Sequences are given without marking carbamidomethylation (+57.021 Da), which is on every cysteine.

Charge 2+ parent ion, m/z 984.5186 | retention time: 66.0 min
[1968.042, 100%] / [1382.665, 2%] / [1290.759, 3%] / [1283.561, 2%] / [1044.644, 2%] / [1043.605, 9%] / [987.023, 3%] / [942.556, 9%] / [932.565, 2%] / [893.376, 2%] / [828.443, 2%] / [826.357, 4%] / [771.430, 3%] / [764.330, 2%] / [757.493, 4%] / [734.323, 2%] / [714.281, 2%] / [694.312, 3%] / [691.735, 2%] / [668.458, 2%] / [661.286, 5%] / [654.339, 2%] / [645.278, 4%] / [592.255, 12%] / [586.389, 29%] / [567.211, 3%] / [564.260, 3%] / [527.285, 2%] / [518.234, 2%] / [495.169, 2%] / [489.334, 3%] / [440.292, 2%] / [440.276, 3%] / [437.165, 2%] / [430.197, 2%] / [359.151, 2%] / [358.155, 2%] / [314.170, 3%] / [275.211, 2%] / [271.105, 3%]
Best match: AEIDYSFVTGEAVPITKK (99%)
Monoisotopic mass: 1967.0252 Da
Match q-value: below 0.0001
Protein: Cu+-exporting ATPase (SAMN05444388_105279, A0A1M5P983)
Protein positions: 347-364
What each peak is:
[1968.042, 100%] ? / [1382.665, 2%] b13 / [1290.759, 3%] ? / [1283.561, 2%] b12 / [1044.644, 2%] ? / [1043.605, 9%] y10 / [987.023, 3%] ? / [942.556, 9%] y9 / [932.565, 2%] ? / [893.376, 2%] ? / [828.443, 2%] ? / [826.357, 4%] b7 / [771.430, 3%] ? / [764.330, 2%] ? / [757.493, 4%] ? / [734.323, 2%] ? / [714.281, 2%] ? / [694.312, 3%] ? / [691.735, 2%] ? / [668.458, 2%] ? / [661.286, 5%] b6-H2O / [654.339, 2%] ? / [645.278, 4%] ? / [592.255, 12%] b5 / [586.389, 29%] y5 / [567.211, 3%] ? / [564.260, 3%] a5 / [527.285, 2%] ? / [518.234, 2%] ? / [495.169, 2%] ? / [489.334, 3%] y4 / [440.292, 2%] ? / [440.276, 3%] ? / [437.165, 2%] ? / [430.197, 2%] ? / [359.151, 2%] ? / [358.155, 2%] ? / [314.170, 3%] b3 / [275.211, 2%] y2 / [271.105, 3%] ?

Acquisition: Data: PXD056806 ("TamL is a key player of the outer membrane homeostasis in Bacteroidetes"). The sample originates from Flavobacterium johnsoniae. Conditions of this sample: medium: CYE medium. The protein sample was treated with trypsin for digestion. The measurements were made on timsTOF Pro.